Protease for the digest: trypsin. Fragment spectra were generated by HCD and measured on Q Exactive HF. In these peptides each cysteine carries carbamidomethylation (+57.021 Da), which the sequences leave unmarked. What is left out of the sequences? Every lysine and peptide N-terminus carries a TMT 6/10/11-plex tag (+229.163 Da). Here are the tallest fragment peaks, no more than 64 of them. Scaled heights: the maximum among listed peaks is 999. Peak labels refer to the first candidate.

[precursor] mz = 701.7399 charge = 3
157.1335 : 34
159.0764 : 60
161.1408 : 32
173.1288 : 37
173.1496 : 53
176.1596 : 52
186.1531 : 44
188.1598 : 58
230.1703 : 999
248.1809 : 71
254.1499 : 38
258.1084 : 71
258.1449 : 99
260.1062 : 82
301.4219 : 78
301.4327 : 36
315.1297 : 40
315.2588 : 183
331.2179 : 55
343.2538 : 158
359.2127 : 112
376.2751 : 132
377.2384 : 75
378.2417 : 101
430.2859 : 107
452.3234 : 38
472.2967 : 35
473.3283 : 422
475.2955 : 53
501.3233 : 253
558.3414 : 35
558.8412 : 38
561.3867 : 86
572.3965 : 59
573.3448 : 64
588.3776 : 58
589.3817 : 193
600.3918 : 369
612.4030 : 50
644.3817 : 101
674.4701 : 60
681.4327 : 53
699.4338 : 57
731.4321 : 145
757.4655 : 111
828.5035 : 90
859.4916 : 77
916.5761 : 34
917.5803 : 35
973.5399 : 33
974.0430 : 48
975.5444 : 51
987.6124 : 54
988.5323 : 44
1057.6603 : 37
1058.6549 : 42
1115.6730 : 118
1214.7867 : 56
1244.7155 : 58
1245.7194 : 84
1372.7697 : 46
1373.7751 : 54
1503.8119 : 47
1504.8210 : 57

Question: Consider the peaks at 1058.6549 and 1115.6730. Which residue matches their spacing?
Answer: That is a gap of 57.0181, so it matches glycine (G) (residue mass 57.0215).

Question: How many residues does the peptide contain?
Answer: Length: 16 residues.

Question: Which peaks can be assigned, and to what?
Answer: y1 +K at 376.2751; y2 +P at 473.3283; y6 at 916.5761; y7 +A at 987.6124; y8 +A at 1058.6549; y9 +G at 1115.6730; y9++ at 558.3414; y10 +E at 1244.7155; y11 +Q at 1372.7697; y12 +M at 1503.8119; b1 +I at 343.2538; b2 +S at 430.2859; b3 +A at 501.3233; b4 +V at 600.3918; b5 +M at 731.4321; b6 +Q at 859.4916; b7 +E at 988.5323; y3-NH3 at 612.4030; y4-NH3 at 699.4338; a1 at 315.2588; a4 at 572.3965; EGA internal at 258.1084; SAV internal at 258.1449; QEG internal at 315.1297; cleaved tag at 230.1703; y9++ isotope at 558.8412; y6 isotope at 917.5803; y10 isotope at 1245.7194; y11 isotope at 1373.7751; y12 isotope at 1504.8210

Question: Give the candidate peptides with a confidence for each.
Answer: ISAVMQEGAASLSRPK
Assignment confidence: very strong
Close rivals: n/a

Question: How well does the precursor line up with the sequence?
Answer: The calculated m/z equals 701.7381; accordingly, the error equals +2.6 ppm.

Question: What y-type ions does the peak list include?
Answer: y1, y2, y6, y7, y8, y9, y10, y11 and y12.

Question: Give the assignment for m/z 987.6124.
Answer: m/z 987.6124 is assigned as y7, that is, the last 7 residues (ASLSRPK), charge 1+.